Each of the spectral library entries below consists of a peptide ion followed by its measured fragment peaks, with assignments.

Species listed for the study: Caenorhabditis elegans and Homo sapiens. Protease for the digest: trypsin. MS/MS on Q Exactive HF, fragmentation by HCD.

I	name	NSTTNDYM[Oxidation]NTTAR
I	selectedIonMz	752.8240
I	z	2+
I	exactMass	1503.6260
110.072:83
112.051:13
115.051:19
120.081:14
129.066:21
129.103:46
130.087:30
131.081:8
136.063:8
136.076:38 <immonium Y>
143.082:9
147.113:43
156.077:12
157.061:32
157.097:9
158.093:12 <y1-NH3>
159.076:8
171.076:17
174.087:72 <a2>
175.108:9
175.121:57 <y1>
184.072:20 <b2-H2O>
185.056:18 <b2-NH3>
185.092:39
189.087:9
197.128:19
201.087:12
201.124:8
202.082:100 <b2>
203.103:21
215.139:62
216.097:22
223.084:18
225.124:28
226.082:9
226.120:12
230.079:16
243.135:11
246.156:40 <y2>
246.183:9
252.110:23
254.114:11
254.149:8
258.109:10
261.156:11
267.108:24
268.094:11
272.123:13
278.125:18
285.119:58 <b3-H2O>
286.102:8 <b3-NH3>
287.100:9
296.135:38
299.135:10
303.131:12 <b3>
323.137:8
331.125:10 <int(TND)>
347.204:55 <y3>
368.158:22
369.139:18
386.165:29 <b4-H2O>
410.179:34
448.252:33 <y4>
470.273:12
517.748:9
523.261:15
535.231:10
545.266:10 <y5-NH3>
562.296:67 <y5>
571.319:17
632.289:9
634.269:11
645.334:40 <y6-CH4SO>
674.294:16
695.308:8
700.364:8
709.333:50 <y6>
735.342:8
808.394:61 <y7-CH4SO>
814.411:24
872.395:67 <y7>
923.422:38 <y8-CH4SO>
924.411:13
983.391:22
987.427:43 <y8>
988.417:19
1020.437:8
1034.492:16
1037.464:62 <y9-CH4SO>
1084.432:11 <y9-NH3>
1096.471:11
1101.464:58 <y9>
1121.479:9
1138.514:54 <y10-CH4SO>
1149.521:12
1202.512:47 <y10>
1210.502:11
1239.561:21 <y11-CH4SO>
1263.562:20
1303.562:16 <y11>
END
Conf.: 99%

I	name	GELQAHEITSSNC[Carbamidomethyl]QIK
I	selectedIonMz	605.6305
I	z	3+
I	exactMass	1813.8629
129.066:31
129.102:75 <y1-H2O>
130.086:46 <y1-NH3>
131.082:8
133.044:11 <immonium C(cam)>
133.061:21
136.063:9
136.075:37
141.066:52
143.118:21
147.102:10
147.113:97 <y1>
152.056:10
159.076:93 <a2>
159.112:12
171.113:17
173.128:9
175.119:13
181.061:14
184.072:10
185.093:18
185.165:16
187.072:100 <b2>
189.087:17
195.076:11
197.127:10
199.179:9
201.086:9
201.123:15
204.135:14
210.043:10
210.062:14
212.103:18
213.033:58
213.087:31
213.160:11
215.140:14
217.083:13
226.081:9
227.068:9
229.117:9
239.114:20
240.098:40
240.135:11
242.149:18
244.092:26
260.197:40 <y2>
261.123:13
261.153:11
262.141:11
267.109:13
272.123:13
282.107:9
288.124:9
300.117:25
300.153:11 <b3>
315.202:23
333.212:20
338.145:16 <int(AHE)>
393.230:37
425.724:12
442.727:23
449.179:12
450.251:8
466.192:9
482.725:9
520.234:19
548.289:18 <y4>
559.278:10
562.259:9
579.287:17
587.318:11
596.290:35
596.784:26
608.339:18
624.336:13
658.713:17
658.820:16 <y11 2+>
662.328:21 <y5>
665.345:10
692.392:29
737.374:17
749.355:29 <y6>
765.355:17 <b7>
782.378:11
785.306:19
836.392:36 <y7>
852.408:22
892.432:10
904.395:9
908.489:14
911.472:20
932.375:20
937.437:22 <y8>
942.398:12
953.456:19
966.460:12
1050.520:16 <y9>
1179.571:12 <y10>
1261.271:9
END
Conf.: 99%

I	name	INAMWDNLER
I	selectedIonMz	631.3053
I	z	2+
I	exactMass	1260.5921
87.056:13 <immonium N>
87.101:15
101.071:11
102.055:16 <immonium E>
104.053:15 <immonium M>
105.066:8
110.072:40
120.081:93
127.050:7
129.102:38
130.065:12
130.087:25
133.043:7
136.076:52
141.065:9
141.103:19
147.113:45
155.082:8
157.134:29
158.093:30 <y1-NH3>
159.077:8
159.091:19 <immonium W>
169.097:16
169.133:12
171.113:32
173.128:9
175.090:10
175.119:72 <y1>
183.113:31
183.149:38
185.129:18
185.165:12
186.087:29
186.123:9
187.108:9
197.128:8
199.108:25
199.180:14
200.140:23 <a2>
201.125:22
210.059:11
211.108:25 <b2-NH3>
211.144:28
213.159:7
215.138:18
216.099:18
217.136:9
227.174:12
228.135:100 <b2>
235.082:14
243.133:8
244.166:10
247.111:29
251.150:7
254.149:17
258.144:8
263.105:9
275.107:25
282.145:14 <b3-NH3>
283.144:10
287.137:7 <y2-NH3>
298.139:10
299.171:90 <b3>
312.193:15
317.127:11 <int(NAM)>
317.219:9
320.125:12
322.187:10
337.187:30
388.189:7
416.259:12
417.257:10
514.257:8 <y4-NH3>
531.290:55 <y4>
553.216:9
591.362:8
633.335:9
646.316:35 <y5>
655.374:21
690.432:7
703.376:16
704.380:21
713.396:8
714.394:11
716.281:9
775.392:17
778.394:9
816.455:10
817.459:12
818.465:22
827.475:9
832.395:86 <y6>
948.502:16
949.508:35
950.497:8
963.435:44 <y7>
1012.582:10
1034.472:53 <y8>
1062.586:14
1148.511:20 <y9>
END
Conf.: 99%

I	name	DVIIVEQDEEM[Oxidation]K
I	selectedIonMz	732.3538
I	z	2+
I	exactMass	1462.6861
101.071:6 <immonium Q>
102.055:7 <immonium E>
110.072:11
120.081:8
129.103:15 <y1-H2O>
130.087:10 <y1-NH3>
133.061:13
136.061:4
136.076:9
147.113:21 <y1>
152.057:8
157.061:4
159.076:5
169.097:5
169.133:9
173.128:6
174.088:4
175.120:16
183.113:11
185.092:4
185.165:11 <int(VI-CO)>
187.071:4
187.108:54 <a2>
197.128:4
199.181:22 <int(II-CO)>
201.123:12 <int(VE-CO)>
202.082:6
203.103:4
213.086:6
213.160:8 <int(VI)>
215.103:100 <b2>
215.140:5
216.101:6
226.082:4
226.119:4
227.066:7 <int(DE-H2O)>
227.176:15 <int(II)>
229.118:8 <int(VE)>
231.098:5
240.098:4
240.134:4
244.093:18 <int(QD)>
244.166:4
245.077:4 <int(DE)>
246.155:3
262.150:4
283.167:8
294.148:13 <y2>
300.191:5 <a3>
310.102:9
312.155:8
327.129:5
328.187:81 <b3>
341.181:4
345.140:4
355.125:4
361.220:7
363.185:4
373.131:3
405.179:6 <y3-H2O>
423.189:5 <y3>
441.271:21 <b4>
476.245:4
488.232:5 <y4-CH4SO>
493.729:4
494.226:5
502.177:4 <int(EQDE)>
552.232:9 <y4>
575.270:8
603.264:4 <y5-CH4SO>
630.307:4
634.276:4
639.310:5
667.261:8 <y5>
714.291:4
722.346:3
763.335:4
778.288:6 <y6-NH3>
786.340:4
795.322:12 <y6>
842.354:6
844.439:7
860.368:17 <y7-CH4SO>
906.349:4 <y7-H2O>
924.364:21 <y7>
926.442:12
933.423:5
959.435:28 <y8-CH4SO>
990.432:8
1004.464:6
1005.445:4
1020.452:4
1023.433:29 <y8>
1055.485:7
1072.516:20 <y9-CH4SO>
1119.482:5 <y9-NH3>
1136.513:16 <y9>
1156.527:8
1185.595:3 <y10-CH4SO>
1220.519:4
END
Conf.: 99%

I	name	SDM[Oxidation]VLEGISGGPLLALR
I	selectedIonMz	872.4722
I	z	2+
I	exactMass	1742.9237
120.048:8
120.081:72
129.103:25
130.086:10
136.076:58
141.102:6
143.118:7 <int(GI-CO)>
147.113:21
157.134:6 <int(LA-CO)>
158.093:11 <y1-NH3>
159.092:13
166.054:11
169.061:6
169.098:9
169.134:10
171.112:5 <int(GI)>
175.119:38 <y1>
183.150:10 <int(PL-CO)>
185.129:6 <int(LA)>
185.165:6 <int(VL-CO)>
186.087:28
187.108:11
187.144:8
191.118:7
197.129:13
199.181:10 <int(LL-CO)>
201.124:10 <int(IS)>
211.145:9 <int(PL)>
213.160:9 <int(VL)>
215.140:9 <int(LE-CO)>
217.135:10
219.115:18 <int(M[Oxidation]V-CO)>
224.104:8
226.119:7
227.176:7 <int(LL)>
229.119:5
233.165:10
235.109:9
243.136:8 <int(LE)>
244.166:7
245.130:14
247.111:9 <int(M[Oxidation]V)>
250.120:9
251.150:7
260.106:6
261.160:11
263.070:12 <int(DM[Oxidation])>
283.143:8
284.125:12
286.103:6 <b3-CH4SO>
288.204:10 <y2>
299.173:5
300.129:9
314.173:8
316.166:8
330.128:7
332.088:8 <b3-H2O>
332.198:6
333.193:13
334.139:6
350.101:84 <b3>
358.214:12
359.238:17 <y3>
360.195:9 <int(M[Oxidation]VL)>
366.177:7
385.171:5 <b4-CH4SO>
403.166:9
418.164:8
421.172:23 <a4>
431.155:5 <b4-H2O>
442.267:53 <y9 2+>
449.170:37 <b4>
463.192:9
472.328:6 <y4>
498.261:7
513.307:6
517.237:7
534.259:9 <a5>
562.258:14 <b5>
627.302:9 <b6-CH4SO>
665.327:7
666.331:8
682.461:10 <y6>
690.404:19
739.484:8 <y7>
748.317:5 <b7>
796.506:37 <y8>
861.409:6 <b8>
883.537:100 <y9>
953.563:15
985.565:5
996.625:19 <y10>
1024.584:9
1053.643:88 <y11>
1061.541:5
1063.545:6
1164.652:7
1182.685:76 <y12>
1295.767:47 <y13>
1394.840:9 <y14>
END
Conf.: 99%

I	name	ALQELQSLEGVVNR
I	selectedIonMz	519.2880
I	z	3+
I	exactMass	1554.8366
110.072:56
115.087:7
120.081:97
128.082:9
129.066:10
129.102:52
130.087:29
130.097:7
136.076:51
141.066:6
141.102:19
143.118:10
147.113:53
148.042:6
152.071:6
155.118:24
157.097:6
157.134:40 <a2>
158.092:8 <y1-NH3>
167.056:29
167.081:6
169.134:8
171.113:19
173.093:7
173.128:38
175.119:44 <y1>
181.097:6
183.113:44
185.092:7
185.128:18 <b2>
185.165:14
187.072:7
187.108:17
187.144:9
197.128:14
199.108:16
199.180:15
200.140:100
201.123:24
210.057:9
211.108:14
211.145:8
215.140:20
226.118:6
227.102:10
227.176:7
228.135:29
233.164:16
239.095:8
241.081:6
242.150:12
243.132:17
248.159:8
249.124:11
251.150:6
258.108:20
261.158:8
272.135:13 <y2-NH3>
274.103:11
276.111:8
288.202:6
289.161:19 <y2>
293.113:8
294.181:7
299.062:89
299.099:8
305.189:7
313.186:9 <b3>
344.976:20
345.215:28
346.176:10
351.203:10
354.175:8
359.029:11
371.194:15 <int(LQE)>
388.230:37 <y3>
405.231:11
415.037:14
442.227:16 <b4>
464.289:8
487.299:9 <y4>
511.251:6
543.300:11
544.320:69 <y5>
555.315:9 <b5>
607.816:6
608.318:7
611.352:9
655.353:11 <y6-H2O>
664.358:14
673.364:55 <y6>
712.405:11
713.388:9
721.385:11
809.456:27
870.425:6
873.477:15 <y8>
983.514:6 <y9-H2O>
984.516:9 <y9-NH3>
1069.567:6 <b10>
END
Conf.: 99%